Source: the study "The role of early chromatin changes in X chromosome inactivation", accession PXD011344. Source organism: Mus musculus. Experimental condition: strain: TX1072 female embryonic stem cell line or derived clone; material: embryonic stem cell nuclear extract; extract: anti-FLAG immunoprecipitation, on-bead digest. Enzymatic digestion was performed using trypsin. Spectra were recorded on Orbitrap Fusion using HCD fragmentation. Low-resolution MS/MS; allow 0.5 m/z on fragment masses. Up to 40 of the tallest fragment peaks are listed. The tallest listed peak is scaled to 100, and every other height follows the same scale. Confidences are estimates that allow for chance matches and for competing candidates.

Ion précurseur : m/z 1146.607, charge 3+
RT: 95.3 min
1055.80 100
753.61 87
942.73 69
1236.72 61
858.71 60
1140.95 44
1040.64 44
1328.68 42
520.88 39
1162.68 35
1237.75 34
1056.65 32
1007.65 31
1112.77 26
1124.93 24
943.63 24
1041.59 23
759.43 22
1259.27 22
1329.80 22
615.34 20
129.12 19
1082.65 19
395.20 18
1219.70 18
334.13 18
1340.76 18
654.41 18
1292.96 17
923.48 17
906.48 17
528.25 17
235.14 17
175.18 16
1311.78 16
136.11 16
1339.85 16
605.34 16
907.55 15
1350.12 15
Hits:
1) DKYSVFNFLTLPEPAPLPTAPVPSEKAPQQR [strong]
PTMs: none
Matched intensity: 67%
Backbone bonds with an ion: 12 of 30
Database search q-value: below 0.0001
Source protein: G patch domain-containing protein 1 (Gpatch1, Q9DBM1)
Position in protein: 643-673
Taxon: Mus musculus
Measured neutral mass: 3436.799 Da
Residues whose order the peaks leave open: D1-F6, F8-L9, T10-L11, P12-E13, P14-A15, P16-L17, P18-T19, P21-V22, P23-A27, P28-Q30
Peak identities: {"136.11": "imm(Y)", "175.18": "y1", "520.88": "y9^2", "528.25": "y4", "654.41": "y12^2", "753.61": "y14^2", "858.71": "y16^2", "942.73": "y18^2", "1040.64": "y9", "1041.59": "y9 M+1", "1055.80": "y20^2", "1140.95": "precursor-18^3", "1162.68": "y22^2", "1236.72": "y11", "1237.75": "y11 M+1", "1292.96": "y24^2", "1311.78": "b11-17", "1328.68": "b11", "1329.80": "b11 M+1", "1340.76": "y25-18^2", "1350.12": "y25^2"}